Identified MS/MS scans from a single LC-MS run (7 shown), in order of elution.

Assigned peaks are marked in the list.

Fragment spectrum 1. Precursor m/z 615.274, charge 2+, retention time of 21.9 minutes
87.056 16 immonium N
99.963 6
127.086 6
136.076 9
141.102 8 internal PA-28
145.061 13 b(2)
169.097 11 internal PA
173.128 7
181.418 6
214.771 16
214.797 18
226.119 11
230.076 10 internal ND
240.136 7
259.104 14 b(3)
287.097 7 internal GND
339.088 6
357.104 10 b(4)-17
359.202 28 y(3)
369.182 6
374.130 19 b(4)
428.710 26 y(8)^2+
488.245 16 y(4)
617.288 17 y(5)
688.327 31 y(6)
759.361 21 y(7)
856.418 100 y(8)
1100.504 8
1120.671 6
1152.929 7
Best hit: SGNDPAAEEPSR (prob. 99%)
Monoisotopic mass: 1228.5320 Da
Order not shown by the fragments: S1-G2, P10-R12

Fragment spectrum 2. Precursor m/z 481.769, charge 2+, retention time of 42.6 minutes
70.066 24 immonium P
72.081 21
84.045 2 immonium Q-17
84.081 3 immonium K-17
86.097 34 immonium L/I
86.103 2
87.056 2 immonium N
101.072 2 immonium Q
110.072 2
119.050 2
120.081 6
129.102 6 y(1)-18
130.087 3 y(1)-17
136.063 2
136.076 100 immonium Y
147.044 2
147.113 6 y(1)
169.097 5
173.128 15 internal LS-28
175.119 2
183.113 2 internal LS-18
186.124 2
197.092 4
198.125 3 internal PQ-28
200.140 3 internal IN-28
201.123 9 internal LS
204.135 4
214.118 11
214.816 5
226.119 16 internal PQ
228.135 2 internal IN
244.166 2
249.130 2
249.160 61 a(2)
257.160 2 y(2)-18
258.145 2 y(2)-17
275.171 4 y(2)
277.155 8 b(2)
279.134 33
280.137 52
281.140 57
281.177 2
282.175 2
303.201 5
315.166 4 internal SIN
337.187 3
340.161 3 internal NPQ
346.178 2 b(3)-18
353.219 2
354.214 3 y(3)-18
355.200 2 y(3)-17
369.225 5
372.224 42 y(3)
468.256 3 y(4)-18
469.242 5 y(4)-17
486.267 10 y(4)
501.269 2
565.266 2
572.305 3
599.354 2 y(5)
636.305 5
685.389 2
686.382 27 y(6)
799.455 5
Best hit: YLSINPQK (prob. 99%)
Monoisotopic mass: 961.5233 Da
Order not shown by the fragments: Y1-L2

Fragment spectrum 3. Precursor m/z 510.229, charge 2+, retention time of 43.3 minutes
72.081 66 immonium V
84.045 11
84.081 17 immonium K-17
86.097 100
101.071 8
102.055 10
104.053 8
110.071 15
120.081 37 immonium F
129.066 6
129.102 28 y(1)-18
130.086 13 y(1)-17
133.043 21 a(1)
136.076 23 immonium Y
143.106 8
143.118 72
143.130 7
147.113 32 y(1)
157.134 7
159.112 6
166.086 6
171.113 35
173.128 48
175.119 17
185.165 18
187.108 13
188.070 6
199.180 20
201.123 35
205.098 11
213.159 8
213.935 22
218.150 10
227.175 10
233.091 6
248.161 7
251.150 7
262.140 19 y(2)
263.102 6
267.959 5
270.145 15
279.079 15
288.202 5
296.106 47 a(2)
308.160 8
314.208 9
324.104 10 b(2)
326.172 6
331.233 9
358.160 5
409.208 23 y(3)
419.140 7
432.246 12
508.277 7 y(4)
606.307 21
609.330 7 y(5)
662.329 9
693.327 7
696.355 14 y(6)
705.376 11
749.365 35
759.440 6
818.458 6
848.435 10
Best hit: C[Carbamidomethyl]YSTVFDK (prob. 95%)
Monoisotopic mass: 1018.4430 Da
Order not shown by the fragments: C1-Y2

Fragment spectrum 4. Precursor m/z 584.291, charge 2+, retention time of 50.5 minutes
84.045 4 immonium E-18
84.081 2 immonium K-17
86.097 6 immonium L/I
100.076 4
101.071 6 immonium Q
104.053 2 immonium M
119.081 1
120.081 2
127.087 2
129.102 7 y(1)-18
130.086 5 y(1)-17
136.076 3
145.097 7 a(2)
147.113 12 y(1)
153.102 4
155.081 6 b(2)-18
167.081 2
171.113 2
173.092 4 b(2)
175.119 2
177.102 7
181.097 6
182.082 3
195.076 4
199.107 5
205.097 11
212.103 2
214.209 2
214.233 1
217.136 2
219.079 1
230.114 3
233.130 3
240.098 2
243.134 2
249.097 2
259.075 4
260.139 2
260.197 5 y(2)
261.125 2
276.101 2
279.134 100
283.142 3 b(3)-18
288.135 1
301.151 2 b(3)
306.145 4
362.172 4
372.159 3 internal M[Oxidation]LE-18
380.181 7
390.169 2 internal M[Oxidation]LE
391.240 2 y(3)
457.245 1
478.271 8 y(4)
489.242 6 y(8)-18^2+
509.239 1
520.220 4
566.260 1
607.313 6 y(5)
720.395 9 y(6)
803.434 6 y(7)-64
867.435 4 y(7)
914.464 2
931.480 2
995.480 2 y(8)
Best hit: ATQM[Oxidation]LESMIK (prob. 99%)
Monoisotopic mass: 1166.5675 Da
Order not shown by the fragments: A1-T2

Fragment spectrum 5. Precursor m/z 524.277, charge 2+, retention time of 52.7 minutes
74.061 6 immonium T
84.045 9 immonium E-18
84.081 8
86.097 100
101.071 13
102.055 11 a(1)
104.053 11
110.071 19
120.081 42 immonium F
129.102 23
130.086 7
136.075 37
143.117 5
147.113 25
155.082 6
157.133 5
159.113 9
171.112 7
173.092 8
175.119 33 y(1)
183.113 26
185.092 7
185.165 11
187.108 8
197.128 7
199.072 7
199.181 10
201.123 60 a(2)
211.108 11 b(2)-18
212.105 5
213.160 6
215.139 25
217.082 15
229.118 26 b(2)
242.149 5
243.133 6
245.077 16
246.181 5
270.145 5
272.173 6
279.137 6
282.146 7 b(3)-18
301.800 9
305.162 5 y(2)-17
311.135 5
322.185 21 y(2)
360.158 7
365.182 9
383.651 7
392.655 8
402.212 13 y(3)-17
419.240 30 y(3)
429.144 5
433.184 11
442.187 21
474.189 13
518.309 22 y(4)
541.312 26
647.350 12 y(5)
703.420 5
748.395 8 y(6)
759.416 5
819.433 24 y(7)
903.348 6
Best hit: EVATEVPFR (prob. 99%)
Monoisotopic mass: 1046.5397 Da
Order not shown by the fragments: E1-V2

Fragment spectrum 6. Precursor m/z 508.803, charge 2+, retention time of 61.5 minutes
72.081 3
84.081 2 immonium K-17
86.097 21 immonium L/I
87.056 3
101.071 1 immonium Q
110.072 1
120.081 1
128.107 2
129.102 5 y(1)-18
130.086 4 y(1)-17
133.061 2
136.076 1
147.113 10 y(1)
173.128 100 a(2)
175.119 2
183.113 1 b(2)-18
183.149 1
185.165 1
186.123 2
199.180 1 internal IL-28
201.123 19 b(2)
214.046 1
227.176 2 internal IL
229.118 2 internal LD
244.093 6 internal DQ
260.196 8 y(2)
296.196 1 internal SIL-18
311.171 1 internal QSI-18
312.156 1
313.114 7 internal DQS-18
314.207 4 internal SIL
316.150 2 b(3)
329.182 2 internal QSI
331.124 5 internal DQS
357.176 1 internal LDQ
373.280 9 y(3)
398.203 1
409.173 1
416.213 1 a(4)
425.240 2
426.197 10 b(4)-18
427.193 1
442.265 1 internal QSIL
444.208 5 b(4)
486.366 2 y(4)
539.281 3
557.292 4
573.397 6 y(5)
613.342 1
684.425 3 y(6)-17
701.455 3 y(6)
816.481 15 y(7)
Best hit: SLDQSILLK (prob. 99%)
Monoisotopic mass: 1015.5914 Da
Order not shown by the fragments: S1-L2

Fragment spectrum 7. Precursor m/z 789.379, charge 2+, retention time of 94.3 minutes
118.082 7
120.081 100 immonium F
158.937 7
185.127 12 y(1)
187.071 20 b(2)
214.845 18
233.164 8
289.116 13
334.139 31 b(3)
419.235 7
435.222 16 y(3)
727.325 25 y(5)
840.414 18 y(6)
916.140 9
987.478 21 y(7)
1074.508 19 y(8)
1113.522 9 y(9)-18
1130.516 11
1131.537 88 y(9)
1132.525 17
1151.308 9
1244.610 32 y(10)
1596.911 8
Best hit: DAFLGSFLYEYSR[Label:13C(6)15N(4)] (prob. 99%)
Monoisotopic mass: 1576.7437 Da
Order not shown by the fragments: D1-A2, Y9-E10, Y11-S12

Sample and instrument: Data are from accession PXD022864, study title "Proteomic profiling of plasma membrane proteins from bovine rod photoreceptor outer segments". Organisms in this study: Bos taurus and Mus musculus. The sample: material: retina serial section; section number: 4. Cleaved with trypsin. Acquisition: HCD on Q Exactive HF.